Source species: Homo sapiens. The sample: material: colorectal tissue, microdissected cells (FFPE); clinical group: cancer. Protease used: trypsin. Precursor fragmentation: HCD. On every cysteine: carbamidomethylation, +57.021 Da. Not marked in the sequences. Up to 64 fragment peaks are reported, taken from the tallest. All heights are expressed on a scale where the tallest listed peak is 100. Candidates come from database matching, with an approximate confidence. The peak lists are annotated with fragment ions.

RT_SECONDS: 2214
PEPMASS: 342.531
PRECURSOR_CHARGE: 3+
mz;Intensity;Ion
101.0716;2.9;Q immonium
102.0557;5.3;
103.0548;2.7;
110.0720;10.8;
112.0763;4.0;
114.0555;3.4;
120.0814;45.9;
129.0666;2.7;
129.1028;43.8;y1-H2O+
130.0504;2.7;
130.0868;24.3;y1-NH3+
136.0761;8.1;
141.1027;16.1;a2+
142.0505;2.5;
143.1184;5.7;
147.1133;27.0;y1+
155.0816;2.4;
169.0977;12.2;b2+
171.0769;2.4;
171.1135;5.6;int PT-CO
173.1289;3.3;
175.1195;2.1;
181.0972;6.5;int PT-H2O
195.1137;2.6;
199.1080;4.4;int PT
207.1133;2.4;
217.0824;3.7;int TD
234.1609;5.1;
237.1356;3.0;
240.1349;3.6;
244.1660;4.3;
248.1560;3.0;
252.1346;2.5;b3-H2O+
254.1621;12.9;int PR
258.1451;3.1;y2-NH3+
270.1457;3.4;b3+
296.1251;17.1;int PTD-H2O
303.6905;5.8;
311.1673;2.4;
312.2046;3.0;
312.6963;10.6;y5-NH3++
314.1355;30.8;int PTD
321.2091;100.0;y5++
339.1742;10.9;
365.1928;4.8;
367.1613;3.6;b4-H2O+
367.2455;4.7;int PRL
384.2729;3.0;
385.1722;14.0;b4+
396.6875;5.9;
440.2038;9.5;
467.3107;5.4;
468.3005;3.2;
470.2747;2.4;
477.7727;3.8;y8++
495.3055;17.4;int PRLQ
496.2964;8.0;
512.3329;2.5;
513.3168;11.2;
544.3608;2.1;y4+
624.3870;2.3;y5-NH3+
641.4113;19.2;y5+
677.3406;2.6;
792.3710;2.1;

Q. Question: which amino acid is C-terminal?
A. Lysine, symbol K.

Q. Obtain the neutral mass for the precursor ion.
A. It is 1024.571 Da, since (m/z − 1.00728) × 3 gives that value.

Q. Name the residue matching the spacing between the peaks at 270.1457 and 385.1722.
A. For a gap of 115.0265, the match is aspartate (D), with residue mass 115.0269.

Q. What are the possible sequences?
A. APTDPRLQK - confident, 99%

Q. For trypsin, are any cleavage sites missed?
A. Uncut after R6; total 1.

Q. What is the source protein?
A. Zinc finger CCCH domain-containing protein 4 (ZC3H4, Q9UPT8), residues 1076 to 1084.

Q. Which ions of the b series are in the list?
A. b2, b3 and b4.